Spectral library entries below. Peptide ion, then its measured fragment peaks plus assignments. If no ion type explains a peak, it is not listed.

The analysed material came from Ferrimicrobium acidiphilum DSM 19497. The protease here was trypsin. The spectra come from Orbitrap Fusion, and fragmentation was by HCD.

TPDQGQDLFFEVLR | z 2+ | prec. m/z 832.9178
199.107 [26.46] "b2"
213.087 [28.34] "int(PD)"
314.138 [26.34] "b3"
663.392 [29.78] "y5"
782.393 [62.48] "y13^2+"
810.448 [46.21] "y6"
824.395 [27.28] "precursor-NH3^2+"
923.534 [57.38] "y7"
1038.576 [46.49] "y8"
1223.638 [100.00] "y10"
1334.665 [37.62] "y11-NH3"
1351.714 [36.56] "y11"
1466.721 [41.51] "y12"
Reliability: 0.99

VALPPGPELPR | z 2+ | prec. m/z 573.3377
143.118 [1.11] "a2"
171.113 [7.10] "b2"
183.149 [1.15] "int(LP-CO)"
211.144 [1.26] "int(LP)"
284.197 [3.07] "b3"
383.217 [8.65] "y7^2+"
431.743 [100.00] "y8^2+"
488.285 [3.66] "y9^2+"
611.350 [1.09] "y5"
668.373 [3.06] "y6"
765.425 [17.77] "y7"
862.477 [31.49] "y8"
975.560 [1.42] "y9"
Reliability: 0.99

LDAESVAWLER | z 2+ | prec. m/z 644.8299
201.124 [44.13] "a2"
229.119 [41.47] "b2"
603.322 [32.97] "y4"
674.358 [79.32] "y5"
773.427 [35.08] "y6"
860.464 [100.00] "y7"
989.494 [33.70] "y8"
1060.558 [46.58] "y9"
Reliability: 0.99

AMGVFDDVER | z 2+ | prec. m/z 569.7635
120.081 [5.28] "immonium F"
129.102 [11.58] "int(GV-CO)"
157.097 [2.04] "int(GV)"
175.090 [30.20] "a2"
175.119 [6.23] "y1"
203.085 [18.23] "b2"
260.107 [22.36] "b3"
331.180 [12.83] "a4"
359.175 [3.44] "b4"
378.127 [2.47] "int(FDD)"
390.680 [2.84] "y6^2+"
403.231 [9.69] "y3"
518.260 [13.62] "y4"
633.285 [18.24] "y5"
780.354 [91.50] "y6"
879.423 [15.92] "y7"
936.443 [100.00] "y8"
Reliability: 0.99

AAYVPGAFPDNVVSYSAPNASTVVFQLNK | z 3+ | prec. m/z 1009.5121
306.145 [52.93] "b3"
374.240 [6.96] "y3"
377.219 [16.31] "a4"
405.214 [26.76] "b4"
502.297 [6.68] "y4"
630.326 [8.59] "b7"
649.369 [19.74] "y5"
659.364 [32.18] "y12^2+"
748.437 [16.11] "y6"
777.394 [18.80] "b8"
847.505 [8.18] "y7"
948.553 [7.72] "y8"
1035.586 [17.29] "y9"
1106.622 [8.00] "y10"
1125.585 [6.43] "y21^2+"
1202.585 [10.96] "b12"
1311.668 [16.71] "y25^2+"
1317.718 [100.00] "y12"
1475.788 [13.84] "y14"
1709.820 [7.45] "b17"
1710.832 [9.70] "b17 isotope"
1725.882 [7.21] "y16"
1726.887 [9.77] "y16 isotope"
Reliability: 0.99